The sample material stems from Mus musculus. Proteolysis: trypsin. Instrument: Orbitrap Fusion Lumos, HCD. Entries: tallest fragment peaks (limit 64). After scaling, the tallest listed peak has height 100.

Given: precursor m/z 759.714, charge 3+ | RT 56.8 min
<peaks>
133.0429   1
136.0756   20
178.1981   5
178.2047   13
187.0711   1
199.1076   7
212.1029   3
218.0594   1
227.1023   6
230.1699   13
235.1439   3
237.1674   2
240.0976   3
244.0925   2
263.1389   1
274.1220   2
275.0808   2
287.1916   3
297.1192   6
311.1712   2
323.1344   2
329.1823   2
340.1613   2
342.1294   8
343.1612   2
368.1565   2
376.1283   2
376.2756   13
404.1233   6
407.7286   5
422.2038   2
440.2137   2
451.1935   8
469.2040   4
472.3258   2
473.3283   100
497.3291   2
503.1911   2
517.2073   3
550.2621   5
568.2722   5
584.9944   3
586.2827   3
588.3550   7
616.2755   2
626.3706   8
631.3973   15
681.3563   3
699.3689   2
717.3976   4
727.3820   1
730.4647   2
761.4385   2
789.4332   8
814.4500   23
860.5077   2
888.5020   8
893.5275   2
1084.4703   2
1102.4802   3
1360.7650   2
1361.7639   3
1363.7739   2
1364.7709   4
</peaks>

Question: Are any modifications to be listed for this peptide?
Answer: Yes, it is modified: carbamidomethylation on C8 and a TMT 6/10/11-plex tag on K19.

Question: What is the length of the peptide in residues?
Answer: 19 residues long.

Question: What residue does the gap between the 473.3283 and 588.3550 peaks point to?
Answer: The two peaks differ by 115.0267; this matches aspartate (D), residue mass 115.0269.

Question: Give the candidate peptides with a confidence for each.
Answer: EQGATVLC[Carbamidomethyl]GGEVYVPEDPK[TMT6plex]
Assignment confidence: near certain, 99%
Alternatives: none found

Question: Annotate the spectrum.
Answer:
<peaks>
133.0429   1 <imm. C(cam)>
136.0756   20 <imm. Y>
178.1981   5 <unassigned>
178.2047   13 <unassigned>
187.0711   1 <GE internal>
199.1076   7 <PE-CO internal>
212.1029   3 <unassigned>
218.0594   1 <C[Carbamidomethyl]G internal>
227.1023   6 <PE internal>
230.1699   13 <cleaved tag>
235.1439   3 <VY-CO internal>
237.1674   2 <y2++>
240.0976   3 <b2-H2O>
244.0925   2 <GGE internal>
263.1389   1 <VY internal>
274.1220   2 <LC[Carbamidomethyl] internal>
275.0808   2 <C[Carbamidomethyl]GG internal>
287.1916   3 <unassigned>
297.1192   6 <b3-H2O>
311.1712   2 <unassigned>
323.1344   2 <unassigned>
329.1823   2 <GATV internal>
340.1613   2 <unassigned>
342.1294   8 <PED internal>
343.1612   2 <GGEV internal>
368.1565   2 <b4-H2O>
376.1283   2 <unassigned>
376.2756   13 <y1>
404.1233   6 <C[Carbamidomethyl]GGE internal>
407.7286   5 <y5++>
422.2038   2 <unassigned>
440.2137   2 <unassigned>
451.1935   8 <unassigned>
469.2040   4 <b5-H2O>
472.3258   2 <unassigned>
473.3283   100 <y2>
497.3291   2 <unassigned>
503.1911   2 <unassigned>
517.2073   3 <unassigned>
550.2621   5 <unassigned>
568.2722   5 <b6-H2O>
584.9944   3 <unassigned>
586.2827   3 <b6>
588.3550   7 <y3>
616.2755   2 <unassigned>
626.3706   8 <unassigned>
631.3973   15 <unassigned>
681.3563   3 <y10++>
699.3689   2 <b7>
717.3976   4 <y4>
727.3820   1 <unassigned>
730.4647   2 <unassigned>
761.4385   2 <unassigned>
789.4332   8 <unassigned>
814.4500   23 <y5>
860.5077   2 <unassigned>
888.5020   8 <unassigned>
893.5275   2 <unassigned>
1084.4703   2 <b11-H2O>
1102.4802   3 <b11>
1360.7650   2 <unassigned>
1361.7639   3 <unassigned>
1363.7739   2 <unassigned>
1364.7709   4 <unassigned>
</peaks>

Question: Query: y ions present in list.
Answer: y1, y2, y3, y4, y5 and y10.

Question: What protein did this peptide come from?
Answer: 4-trimethylaminobutyraldehyde dehydrogenase (Aldh9a1, Q9JLJ2), residues 348 to 366.

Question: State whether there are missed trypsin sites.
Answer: No missed sites.

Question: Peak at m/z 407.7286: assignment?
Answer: m/z 407.7286 is identified as y5++, representing the last 5 residues (PEDPK), charge 2+.